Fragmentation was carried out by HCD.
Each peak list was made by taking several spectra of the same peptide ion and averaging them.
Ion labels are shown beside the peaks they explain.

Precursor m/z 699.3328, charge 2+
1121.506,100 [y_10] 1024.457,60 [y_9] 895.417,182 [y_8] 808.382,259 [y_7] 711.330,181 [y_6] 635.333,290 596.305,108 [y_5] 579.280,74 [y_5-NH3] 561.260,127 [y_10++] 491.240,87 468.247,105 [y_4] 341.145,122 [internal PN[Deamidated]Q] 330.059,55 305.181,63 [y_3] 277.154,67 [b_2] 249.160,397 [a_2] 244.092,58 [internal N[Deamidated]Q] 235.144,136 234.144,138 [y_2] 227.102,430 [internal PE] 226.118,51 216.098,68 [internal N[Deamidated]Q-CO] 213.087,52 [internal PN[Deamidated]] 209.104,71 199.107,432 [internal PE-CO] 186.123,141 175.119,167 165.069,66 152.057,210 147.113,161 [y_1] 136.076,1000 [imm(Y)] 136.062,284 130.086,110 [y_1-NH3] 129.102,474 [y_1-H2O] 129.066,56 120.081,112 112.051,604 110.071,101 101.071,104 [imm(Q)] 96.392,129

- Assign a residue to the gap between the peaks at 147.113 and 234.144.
  Gap of 87.031 observed, consistent with residue mass 87.032 for serine (S).

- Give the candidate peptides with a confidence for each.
  1. YLPESPN[Deamidated]QYASK - firm

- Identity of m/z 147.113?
  The peak at m/z 147.113 belongs to y_1, i.e. the last residue (K), charge 1+.

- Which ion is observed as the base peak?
  Ion imm(Y) is the peak at m/z 136.076: the immonium ion of tyrosine.

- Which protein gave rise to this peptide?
  DNA topoisomerase 1 (topA, P06612), residues 347 to 358.